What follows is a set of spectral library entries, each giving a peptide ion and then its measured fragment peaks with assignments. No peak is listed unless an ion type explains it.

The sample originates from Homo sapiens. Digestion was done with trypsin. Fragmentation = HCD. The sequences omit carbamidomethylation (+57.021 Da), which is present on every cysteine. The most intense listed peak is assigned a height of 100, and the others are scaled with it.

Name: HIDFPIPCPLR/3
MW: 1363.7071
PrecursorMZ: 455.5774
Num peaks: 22
110.07 46 imm(H)
120.08 63 imm(F)
175.12 26 y1+
183.15 10 internal-PI-CO
211.14 8 internal-PI
217.13 4 internal-FP-CO
223.16 13 a2+
230.09 10 internal-PC-CO
245.13 9 internal-FP
251.15 14 b2+
258.09 13 internal-PC
288.20 7 y2+
348.17 14 b3-H2O+
366.18 20 b3+
368.23 16 y3-NH3+
385.26 29 y3+
485.25 17 a4+
513.25 95 b4+
545.29 10 y4+
610.30 2 b5+
625.31 4 y5-NH3+
642.34 100 y5+
Estimated probability: 99%